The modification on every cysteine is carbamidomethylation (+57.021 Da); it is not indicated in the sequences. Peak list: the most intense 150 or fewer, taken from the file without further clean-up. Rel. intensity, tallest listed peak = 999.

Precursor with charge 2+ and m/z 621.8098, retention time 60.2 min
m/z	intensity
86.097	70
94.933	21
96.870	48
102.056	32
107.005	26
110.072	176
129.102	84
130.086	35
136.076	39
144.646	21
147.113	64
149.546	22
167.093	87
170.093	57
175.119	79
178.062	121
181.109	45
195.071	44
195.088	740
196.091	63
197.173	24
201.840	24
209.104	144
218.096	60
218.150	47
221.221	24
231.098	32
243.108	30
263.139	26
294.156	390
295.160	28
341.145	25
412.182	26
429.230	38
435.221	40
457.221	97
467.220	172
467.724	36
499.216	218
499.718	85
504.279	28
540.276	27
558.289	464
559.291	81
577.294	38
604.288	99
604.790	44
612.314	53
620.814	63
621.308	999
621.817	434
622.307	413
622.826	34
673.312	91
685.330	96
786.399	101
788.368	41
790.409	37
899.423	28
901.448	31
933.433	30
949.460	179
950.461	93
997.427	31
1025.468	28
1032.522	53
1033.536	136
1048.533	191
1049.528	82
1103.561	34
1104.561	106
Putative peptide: GHVYIDPNEAK, near certain
Precursor error: +0.8 ppm; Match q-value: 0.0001; Protein: Eukaryotic translation initiation factor 3 subunit A (RPG1, P38249); Position in protein: 680-690
Fragment assignments: y1 = 147.113, y2 = 218.150, y5 = 558.289, y6 = 673.312, y7 = 786.399, y8 = 949.460, y9 = 1048.533, b2 = 195.088, b3 = 294.156, b4 = 457.221, b6 = 685.330, b9 = 1025.468, y1-H2O = 129.102, y1-NH3 = 130.086, y5-H2O = 540.276, a2 = 167.093, internal VY = 263.139, internal PNE = 341.145, internal PNEA = 412.182, immonium L/I = 86.097, immonium E = 102.056, immonium H = 110.072, immonium Y = 136.076, b2 M+1 = 196.091, b3 M+1 = 295.160, y5 M+1 = 559.291, y8 M+1 = 950.461, y9 M+1 = 1049.528

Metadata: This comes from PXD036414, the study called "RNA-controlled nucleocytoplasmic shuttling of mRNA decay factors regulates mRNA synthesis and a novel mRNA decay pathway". Sample species: Saccharomyces cerevisiae. The sample: treatment: anti-FLAG pull-down (bait Xrn1-FLAG); extract: SDS-PAGE in-gel tryptic digest. Protease used: trypsin. Note that the data were acquired on Q Exactive with HCD fragmentation.